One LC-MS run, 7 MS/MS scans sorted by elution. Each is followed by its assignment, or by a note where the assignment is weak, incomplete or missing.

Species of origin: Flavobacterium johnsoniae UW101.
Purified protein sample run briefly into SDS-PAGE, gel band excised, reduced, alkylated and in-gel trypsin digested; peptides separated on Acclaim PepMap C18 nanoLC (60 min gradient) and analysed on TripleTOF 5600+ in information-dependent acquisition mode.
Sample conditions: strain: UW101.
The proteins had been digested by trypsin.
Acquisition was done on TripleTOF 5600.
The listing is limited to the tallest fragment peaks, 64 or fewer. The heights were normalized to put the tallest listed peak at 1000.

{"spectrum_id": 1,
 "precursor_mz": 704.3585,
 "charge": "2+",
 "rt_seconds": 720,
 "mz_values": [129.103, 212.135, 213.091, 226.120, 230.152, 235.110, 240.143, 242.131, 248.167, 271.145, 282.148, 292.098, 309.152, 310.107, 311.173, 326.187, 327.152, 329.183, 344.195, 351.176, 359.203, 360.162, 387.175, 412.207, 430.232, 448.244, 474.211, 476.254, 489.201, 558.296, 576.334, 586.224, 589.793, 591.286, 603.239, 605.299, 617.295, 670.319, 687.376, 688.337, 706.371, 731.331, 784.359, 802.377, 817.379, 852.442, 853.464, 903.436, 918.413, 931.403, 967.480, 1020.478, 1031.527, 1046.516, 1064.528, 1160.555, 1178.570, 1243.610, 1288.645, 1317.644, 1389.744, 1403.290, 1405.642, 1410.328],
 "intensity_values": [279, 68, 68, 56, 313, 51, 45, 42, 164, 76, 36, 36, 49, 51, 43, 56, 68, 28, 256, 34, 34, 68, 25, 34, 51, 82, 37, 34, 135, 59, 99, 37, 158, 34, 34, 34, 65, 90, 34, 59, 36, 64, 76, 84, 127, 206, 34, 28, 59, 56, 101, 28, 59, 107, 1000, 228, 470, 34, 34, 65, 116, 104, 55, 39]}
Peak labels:
248.17  y2
448.24  y4
576.33  y5
852.44  y7
967.48  y8
1064.53  y9
1178.57  y10
589.79  y10++
230.15  b2
344.20  b3
1031.53  b9
1160.56  b10
129.10  y1-H2O
359.20  y3-H2O
430.23  y4-H2O
687.38  y6-H2O
688.34  y6-NH3
1046.52  y9-H2O
1288.65  y11-H2O
212.14  b2-H2O
326.19  b3-H2O
1243.61  b11-H2O
213.09  int. PD
311.17  int. EKA-H2O
329.18  int. EKA
360.16  int. PDF
476.25  int. FEKA
489.20  int. PDFE
617.30  int. PDFEK
Suggested sequence: TKNPDFEKAETK [0.99]
Explained intensity: 70%

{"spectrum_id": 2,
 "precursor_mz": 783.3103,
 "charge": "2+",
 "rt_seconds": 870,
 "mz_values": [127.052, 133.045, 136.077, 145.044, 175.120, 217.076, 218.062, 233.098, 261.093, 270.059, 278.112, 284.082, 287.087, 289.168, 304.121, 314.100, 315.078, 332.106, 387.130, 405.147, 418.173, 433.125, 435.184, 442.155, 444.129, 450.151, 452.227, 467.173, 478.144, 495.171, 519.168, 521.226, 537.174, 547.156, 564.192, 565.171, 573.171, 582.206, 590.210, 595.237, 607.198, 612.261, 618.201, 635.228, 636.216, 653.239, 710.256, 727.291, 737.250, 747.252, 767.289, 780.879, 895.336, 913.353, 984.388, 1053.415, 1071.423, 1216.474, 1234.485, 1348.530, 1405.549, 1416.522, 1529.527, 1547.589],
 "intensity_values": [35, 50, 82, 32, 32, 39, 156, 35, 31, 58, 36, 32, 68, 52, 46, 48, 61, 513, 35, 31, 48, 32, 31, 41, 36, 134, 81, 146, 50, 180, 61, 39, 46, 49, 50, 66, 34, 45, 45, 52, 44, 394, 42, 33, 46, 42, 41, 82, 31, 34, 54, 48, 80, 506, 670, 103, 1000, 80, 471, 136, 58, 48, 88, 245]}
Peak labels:
175.12  y1
289.17  y2
452.23  y3
612.26  y4
727.29  y5
913.35  y7
984.39  y8
1071.42  y9
1234.49  y10
1348.53  y11
1405.55  y12
218.06  b2
332.11  b3
495.17  b4
582.21  b5
653.24  b6
595.24  y4-NH3
710.26  y5-NH3
767.29  y6-NH3
895.34  y7-H2O
1053.42  y9-H2O
1216.47  y10-H2O
314.10  b3-H2O
315.08  b3-NH3
478.14  b4-NH3
564.19  b5-H2O
565.17  b5-NH3
635.23  b6-H2O
636.22  b6-NH3
133.05  a1
467.17  a4
278.11  int. NY
136.08  Y immonium
Suggested sequence: C[Carbamidomethyl]GNYSAEGDC[Carbamidomethyl]YNR [0.99]
Explained intensity: 77%

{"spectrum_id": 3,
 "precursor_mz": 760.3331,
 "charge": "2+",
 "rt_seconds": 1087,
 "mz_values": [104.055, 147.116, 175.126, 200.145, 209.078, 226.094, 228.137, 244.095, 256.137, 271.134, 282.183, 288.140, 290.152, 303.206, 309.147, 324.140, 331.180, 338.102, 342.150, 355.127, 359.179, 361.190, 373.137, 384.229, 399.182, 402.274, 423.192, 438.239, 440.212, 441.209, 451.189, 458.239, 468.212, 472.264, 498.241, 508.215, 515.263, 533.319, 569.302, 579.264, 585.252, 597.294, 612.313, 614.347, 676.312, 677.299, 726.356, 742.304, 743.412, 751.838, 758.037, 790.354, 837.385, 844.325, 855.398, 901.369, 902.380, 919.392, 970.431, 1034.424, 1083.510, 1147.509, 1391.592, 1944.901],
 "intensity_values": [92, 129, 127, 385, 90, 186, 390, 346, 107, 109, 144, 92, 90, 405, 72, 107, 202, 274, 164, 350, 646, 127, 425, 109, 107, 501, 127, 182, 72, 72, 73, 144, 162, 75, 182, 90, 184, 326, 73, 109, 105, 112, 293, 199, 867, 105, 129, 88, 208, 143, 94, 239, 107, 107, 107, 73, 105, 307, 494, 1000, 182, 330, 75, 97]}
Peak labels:
290.15  y2
361.19  y3
508.22  y4
579.26  y5
676.31  y6
790.35  y7
919.39  y8
1034.42  y9
1147.51  y10
244.10  b2
373.14  b3
844.33  b7
515.26  y5-CH4SO
612.31  y6-CH4SO
726.36  y7-CH4SO
855.40  y8-CH4SO
901.37  y8-H2O
902.38  y8-NH3
451.19  y8-H2O++
970.43  y9-CH4SO
1083.51  y10-CH4SO
355.13  b3-H2O
468.21  b4-H2O
104.06  M immonium
Suggested sequence: ENEIDENPAM[Oxidation]ADR [0.99]
Explained intensity: 48%

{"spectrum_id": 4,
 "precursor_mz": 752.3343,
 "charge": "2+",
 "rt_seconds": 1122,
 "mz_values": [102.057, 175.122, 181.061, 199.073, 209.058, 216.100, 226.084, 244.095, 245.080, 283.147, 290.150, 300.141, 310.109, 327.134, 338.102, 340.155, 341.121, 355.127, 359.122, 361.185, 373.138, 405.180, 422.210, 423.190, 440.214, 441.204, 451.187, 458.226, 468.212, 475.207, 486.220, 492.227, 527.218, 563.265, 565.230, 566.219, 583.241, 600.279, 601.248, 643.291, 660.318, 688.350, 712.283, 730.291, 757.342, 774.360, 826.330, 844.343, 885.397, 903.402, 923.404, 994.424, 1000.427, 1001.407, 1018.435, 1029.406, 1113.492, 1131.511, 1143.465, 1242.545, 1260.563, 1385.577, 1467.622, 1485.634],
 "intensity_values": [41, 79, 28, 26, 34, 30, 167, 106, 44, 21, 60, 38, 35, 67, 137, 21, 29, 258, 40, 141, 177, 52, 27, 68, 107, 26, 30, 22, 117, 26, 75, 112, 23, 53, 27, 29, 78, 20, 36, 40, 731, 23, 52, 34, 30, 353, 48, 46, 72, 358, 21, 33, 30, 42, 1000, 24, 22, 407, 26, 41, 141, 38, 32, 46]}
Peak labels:
175.12  y1
290.15  y2
361.19  y3
492.23  y4
563.27  y5
660.32  y6
774.36  y7
903.40  y8
1018.44  y9
1131.51  y10
1260.56  y11
244.10  b2
373.14  b3
486.22  b4
601.25  b5
730.29  b6
844.34  b7
1143.47  b10
475.21  y4-NH3
643.29  y6-NH3
757.34  y7-NH3
885.40  y8-H2O
1000.43  y9-H2O
1001.41  y9-NH3
1113.49  y10-H2O
1242.55  y11-H2O
226.08  b2-H2O
355.13  b3-H2O
468.21  b4-H2O
583.24  b5-H2O
712.28  b6-H2O
826.33  b7-H2O
994.42  b9-H2O
102.06  a1
216.10  a2
458.23  a4
245.08  int. DE
283.15  int. NPA
300.14  int. PAM
359.12  int. DEN
Suggested sequence: ENEIDENPAMADR [0.99]
Explained intensity: 84%

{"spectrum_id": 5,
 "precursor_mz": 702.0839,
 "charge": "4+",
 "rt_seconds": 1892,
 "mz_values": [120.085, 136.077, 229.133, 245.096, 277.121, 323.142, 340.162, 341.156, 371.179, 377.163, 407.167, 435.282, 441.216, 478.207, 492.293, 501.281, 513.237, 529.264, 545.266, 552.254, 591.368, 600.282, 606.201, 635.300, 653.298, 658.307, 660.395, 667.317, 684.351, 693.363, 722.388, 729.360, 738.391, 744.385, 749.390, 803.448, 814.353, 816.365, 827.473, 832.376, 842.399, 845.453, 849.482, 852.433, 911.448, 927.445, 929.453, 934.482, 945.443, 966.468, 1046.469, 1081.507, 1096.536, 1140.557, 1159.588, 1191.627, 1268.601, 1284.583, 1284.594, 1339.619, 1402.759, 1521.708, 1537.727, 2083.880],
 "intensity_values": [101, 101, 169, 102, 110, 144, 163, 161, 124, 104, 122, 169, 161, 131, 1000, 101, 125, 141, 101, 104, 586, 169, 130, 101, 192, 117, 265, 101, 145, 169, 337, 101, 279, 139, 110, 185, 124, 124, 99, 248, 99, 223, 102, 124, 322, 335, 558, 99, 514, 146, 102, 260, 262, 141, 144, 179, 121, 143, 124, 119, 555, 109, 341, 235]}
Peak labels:
435.28  y3
492.29  y4
591.37  y5
738.39  y6
1339.62  y11
1537.73  y13
529.26  b4
600.28  b5
729.36  b6
816.37  b7
929.45  b8
1140.56  b10
1268.60  b11
803.45  y7-CH4SO
911.45  b8-H2O
340.16  int. PNQ
441.22  int. NQPT
Suggested sequence: MFLHAESLPNQPTLEDDEM[Oxidation]VGFIR [0.45]; alternatively MFLHAESLPNQP[Oxidation]TLEDDEMVGFIR [0.25]; alternatively M[Oxidation]FLHAESLPNQPTLEDDEMVGFIR [0.15]; alternatively MFLHAESLP[Oxidation]NQPTLEDDEMVGFIR [0.05]
These differ only in where the modification sits.

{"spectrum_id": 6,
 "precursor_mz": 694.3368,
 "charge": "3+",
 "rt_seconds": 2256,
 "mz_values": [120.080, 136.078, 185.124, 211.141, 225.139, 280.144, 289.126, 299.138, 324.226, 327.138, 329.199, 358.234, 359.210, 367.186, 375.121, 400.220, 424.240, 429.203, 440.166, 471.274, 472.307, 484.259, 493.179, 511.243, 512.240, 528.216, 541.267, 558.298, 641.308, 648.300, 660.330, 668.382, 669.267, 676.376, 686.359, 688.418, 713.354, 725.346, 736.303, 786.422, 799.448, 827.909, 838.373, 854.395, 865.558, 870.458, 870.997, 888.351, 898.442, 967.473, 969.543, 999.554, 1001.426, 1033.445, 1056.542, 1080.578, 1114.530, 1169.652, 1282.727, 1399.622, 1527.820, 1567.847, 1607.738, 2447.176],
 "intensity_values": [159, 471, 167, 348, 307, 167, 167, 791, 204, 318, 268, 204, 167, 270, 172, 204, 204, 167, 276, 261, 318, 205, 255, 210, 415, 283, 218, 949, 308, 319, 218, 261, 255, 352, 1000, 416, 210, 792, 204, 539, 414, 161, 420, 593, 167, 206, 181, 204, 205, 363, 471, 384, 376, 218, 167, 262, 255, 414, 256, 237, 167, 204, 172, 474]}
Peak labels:
512.24  y4
725.35  y6
854.40  y7
967.47  y8
484.26  y8++
1080.58  y9
838.37  b7
1001.43  b8
1114.53  b9
136.08  Y immonium
Suggested sequence: IGYIDM[Oxidation]EYILENVSDYK [0.90]
Explained intensity: 21%

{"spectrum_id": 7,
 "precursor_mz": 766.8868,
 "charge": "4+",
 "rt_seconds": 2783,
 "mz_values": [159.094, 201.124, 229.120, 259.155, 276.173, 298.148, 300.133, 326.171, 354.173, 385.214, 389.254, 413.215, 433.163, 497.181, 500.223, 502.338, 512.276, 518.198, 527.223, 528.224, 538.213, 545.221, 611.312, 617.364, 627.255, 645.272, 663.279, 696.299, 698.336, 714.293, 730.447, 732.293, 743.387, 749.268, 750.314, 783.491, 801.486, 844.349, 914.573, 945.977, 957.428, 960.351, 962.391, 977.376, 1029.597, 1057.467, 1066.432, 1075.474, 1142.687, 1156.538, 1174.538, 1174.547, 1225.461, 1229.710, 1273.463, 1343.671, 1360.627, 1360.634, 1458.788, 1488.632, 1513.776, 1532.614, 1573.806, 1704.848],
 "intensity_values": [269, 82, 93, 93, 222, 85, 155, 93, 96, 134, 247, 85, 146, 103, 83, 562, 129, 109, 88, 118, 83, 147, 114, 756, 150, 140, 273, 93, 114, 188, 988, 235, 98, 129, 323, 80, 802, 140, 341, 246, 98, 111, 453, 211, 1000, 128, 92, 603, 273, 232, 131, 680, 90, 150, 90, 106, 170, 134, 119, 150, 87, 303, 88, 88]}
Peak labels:
276.17  y2
389.25  y3
502.34  y4
617.36  y5
730.45  y6
801.49  y7
914.57  y8
1029.60  y9
1142.69  y10
1229.71  y11
1458.79  y13
1573.81  y14
1704.85  y15
945.98  y16++
663.28  b7
750.31  b8
962.39  b10
1075.47  b11
1174.54  b12
1360.63  b13
645.27  b7-H2O
732.29  b8-H2O
1057.47  b11-H2O
1156.54  b12-H2O
201.12  int. SI
229.12  int. DL
326.17  int. PDL
385.21  int. SISP
433.16  int. WMD
159.09  W immonium
Suggested sequence: TGGSC[Carbamidomethyl]SISPDLVWMDDNSIDLALDLLTR [0.99]
Explained intensity: 67%